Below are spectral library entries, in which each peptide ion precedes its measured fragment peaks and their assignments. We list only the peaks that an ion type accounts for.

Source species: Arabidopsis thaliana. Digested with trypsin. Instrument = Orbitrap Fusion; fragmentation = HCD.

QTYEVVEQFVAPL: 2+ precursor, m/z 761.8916
120.080|0.11 [imm(F)], 136.075|0.02 [imm(Y)], 141.102|0.03 [internal AP-CO], 169.097|0.05 [internal AP], 212.103|0.02 [b2-H2O], 229.154|1.00 [y2], 230.113|0.02 [b2], 240.098|0.02 [internal EQ-H2O],
247.144|0.01 [internal FV], 258.108|0.03 [internal EQ], 293.113|0.04 [internal YE], 300.192|0.14 [y3], 357.177|0.02 [internal VEQ], 376.151|0.01 [b3-NH3], 387.166|0.02 [internal EQF-H2O], 392.183|0.02 [internal YEV],
393.177|0.01 [b3], 394.161|0.02 [internal TYE], 405.176|0.02 [internal EQF], 456.246|0.01 [internal VVEQ], 493.230|0.03 [internal TYEV], 505.193|0.06 [b4-NH3], 522.221|0.06 [b4], 604.264|0.05 [b5-NH3],
621.289|0.09 [b5], 702.346|0.04 [b6-H2O], 703.335|0.04 [b6-NH3], 720.358|0.06 [b6], 831.397|0.03 [b7-H2O], 832.381|0.02 [b7-NH3], 849.400|0.04 [b7], 959.448|0.05 [b8-H2O],
977.461|0.09 [b8], 1106.514|0.04 [b9-H2O], 1124.530|0.05 [b9]
Confidence: high

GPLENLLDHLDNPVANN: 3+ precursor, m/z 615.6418
127.086|0.19 [a2], 133.060|0.79 [y1], 155.081|0.35 [b2], 169.133|0.36 [internal PV-CO], 186.087|0.22 [internal AN], 197.128|0.16 [internal PV], 212.103|0.08 [internal NP], 229.092|0.10 [y2-H2O],
230.077|0.51 [y2-NH3], 247.103|0.58 [y2], 268.166|0.25 [b3], 301.115|0.37 [y3-NH3], 318.140|0.25 [y3], 340.184|0.09 [internal PLE], 397.209|0.11 [b4], 600.308|0.11 [b11-H2O^2+],
607.316|0.20 [b6-NH3], 609.310|0.25 [b11^2+], 624.338|0.10 [b6], 657.326|0.12 [b12-H2O^2+], 666.335|1.00 [b12^2+], 714.857|0.22 [b13^2+], 764.385|0.10 [b14^2+], 1217.627|0.21 [b11],
1313.646|0.10 [b12-H2O], 1314.637|0.21 [b12-NH3], 1331.658|0.66 [b12]
Confidence: high

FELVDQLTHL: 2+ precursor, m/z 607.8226
86.096|0.34 [imm(L/I)], 102.055|0.14 [imm(E)], 110.071|0.11 [imm(H)], 120.080|0.93 [imm(F)], 249.123|0.83 [a2], 269.161|0.27 [y2], 277.118|1.00 [b2], 370.209|0.21 [y3],
390.204|0.19 [b3], 483.297|0.10 [y4], 726.378|0.34 [y6], 825.447|0.21 [y7], 938.525|0.14 [y8]
Confidence: high

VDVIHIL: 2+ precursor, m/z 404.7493
72.080|1.00 [imm(V)], 86.096|0.14 [imm(L/I)], 110.071|0.48 [imm(H)], 132.101|0.03 [y1], 187.108|0.18 [a2], 215.102|0.17 [b2], 223.155|0.21 [internal IH-CO], 245.186|0.03 [y2],
251.150|0.35 [internal IH], 350.219|0.25 [internal VIH], 364.234|0.08 [y3-H2O], 382.246|0.24 [y3], 463.306|0.05 [internal VIHI], 465.246|0.40 [internal DVIH], 495.329|0.04 [y4], 594.398|0.03 [y5],
709.430|0.05 [y6]
Confidence: high

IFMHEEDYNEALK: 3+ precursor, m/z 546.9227
102.055|0.08 [imm(E)], 110.071|0.50 [imm(H)], 120.080|0.54 [imm(F)], 129.102|0.31 [y1-H2O], 130.086|0.25 [y1-NH3], 136.075|0.39 [imm(Y)], 147.112|0.42 [y1], 216.096|0.08 [internal NE-CO],
233.165|0.52 [a2], 241.111|0.10 [internal MH-CO], 244.092|0.10 [internal NE], 260.197|0.31 [y2], 261.161|0.10 [b2], 267.109|0.21 [internal HE], 269.107|0.46 [internal MH], 315.130|0.14 [internal NEA],
331.235|0.26 [y3], 416.176|0.39 [internal FMH], 442.264|0.08 [y4-H2O], 460.277|0.14 [y4], 511.177|0.16 [internal HEED], 545.218|0.12 [internal FMHE], 574.319|0.20 [y5], 615.275|0.08 [y10-H2O^2+],
615.774|0.10 [y10-H2O^2+ 13C], 624.281|1.00 [y10^2+], 689.802|0.27 [y11^2+], 690.303|0.38 [y11^2+ 13C], 737.385|0.20 [y6], 763.336|0.48 [y12^2+], 763.838|0.67 [y12^2+ 13C], 852.409|0.17 [y7],
902.371|0.18 [b7], 981.454|0.37 [y8], 1110.494|0.57 [y9], 1247.554|0.17 [y10], 1248.561|0.20 [y10 13C]
Confidence: fairly high

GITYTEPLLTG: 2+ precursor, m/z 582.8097
86.096|0.32 [imm(L/I)], 136.076|0.09 [imm(Y)], 143.118|0.60 [a2], 159.076|0.18 [y2-H2O], 171.113|0.24 [b2], 177.087|1.00 [y2], 183.149|0.15 [internal PL-CO], 187.144|0.07 [internal IT-CO],
211.144|0.28 [internal PL], 215.139|0.18 [internal IT], 231.097|0.05 [internal TE], 237.123|0.23 [internal TY-CO], 247.108|0.04 [internal TY-H2O], 254.150|0.15 [b3-H2O], 265.118|0.12 [internal TY], 272.160|0.30 [b3],
290.171|0.09 [y3], 324.228|0.18 [internal PLL], 328.149|0.05 [internal TEP], 348.155|0.07 [internal TYT-H2O], 366.167|0.04 [internal TYT], 385.244|0.03 [y4-H2O], 417.213|0.04 [b4-H2O], 425.275|0.09 [internal PLLT],
441.233|0.03 [internal TEPL], 482.296|0.19 [y5-H2O], 495.208|0.04 [internal TYTE], 500.307|0.16 [y5], 647.301|0.08 [b6-H2O], 665.310|0.06 [b6], 712.383|0.04 [y7-H2O], 857.433|0.04 [b8-H2O],
875.446|0.04 [b8]
Confidence: high